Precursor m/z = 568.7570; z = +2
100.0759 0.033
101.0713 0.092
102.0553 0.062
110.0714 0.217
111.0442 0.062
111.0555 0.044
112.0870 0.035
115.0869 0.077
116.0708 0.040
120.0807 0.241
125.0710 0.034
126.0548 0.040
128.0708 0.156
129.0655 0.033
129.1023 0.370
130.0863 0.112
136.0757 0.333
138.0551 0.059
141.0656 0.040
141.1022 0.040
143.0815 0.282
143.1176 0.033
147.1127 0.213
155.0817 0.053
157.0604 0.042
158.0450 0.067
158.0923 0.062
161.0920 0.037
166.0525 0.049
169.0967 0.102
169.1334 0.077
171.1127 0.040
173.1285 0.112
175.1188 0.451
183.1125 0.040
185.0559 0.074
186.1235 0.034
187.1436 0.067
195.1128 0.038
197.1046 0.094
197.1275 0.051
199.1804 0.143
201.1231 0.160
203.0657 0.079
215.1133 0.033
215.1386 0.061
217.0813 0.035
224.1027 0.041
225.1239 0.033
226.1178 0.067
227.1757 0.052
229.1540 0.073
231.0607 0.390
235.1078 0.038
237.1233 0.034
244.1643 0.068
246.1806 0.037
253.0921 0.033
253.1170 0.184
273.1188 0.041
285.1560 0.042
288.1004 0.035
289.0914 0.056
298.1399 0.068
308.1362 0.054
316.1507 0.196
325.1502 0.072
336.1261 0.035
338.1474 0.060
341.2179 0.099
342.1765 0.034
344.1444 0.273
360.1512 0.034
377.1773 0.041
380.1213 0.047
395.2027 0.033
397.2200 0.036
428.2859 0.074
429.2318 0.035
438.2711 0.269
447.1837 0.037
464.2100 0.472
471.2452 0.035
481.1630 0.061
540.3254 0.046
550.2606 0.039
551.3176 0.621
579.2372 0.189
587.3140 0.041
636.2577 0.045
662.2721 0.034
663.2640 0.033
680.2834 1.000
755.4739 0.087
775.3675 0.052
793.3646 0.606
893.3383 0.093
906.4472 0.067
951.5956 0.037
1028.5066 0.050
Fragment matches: [(175.1188, "y1 +R"), (377.1773, "y3 +SD"), (464.2100, "y4 +S"), (579.2372, "y5 +D"), (680.2834, "y6 +T"), (793.3646, "y7 +I"), (906.4472, "y8 +I"), (231.0607, "b2 +N[Deamidated]D"), (344.1444, "b3 +I"), (158.0923, "y1-NH3"), (273.1188, "y2-NH3"), (360.1512, "y3-NH3"), (447.1837, "y4-NH3"), (662.2721, "y6-H2O"), (203.0657, "a2"), (316.1507, "a3"), (112.0870, "imm(R-NH3)")]
Candidates:
#1 N[Deamidated]DIITDSSDR (98%)
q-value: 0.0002
Source protein: RE22315p (anon-21Ca, Q8SXU0)
Position in protein: 57-66
Stretches of unproven order: N1-D2, S8-D9

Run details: Taxon: Drosophila melanogaster. Protease for the digest: trypsin. Fragmentation by HCD; spectra measured on Q Exactive.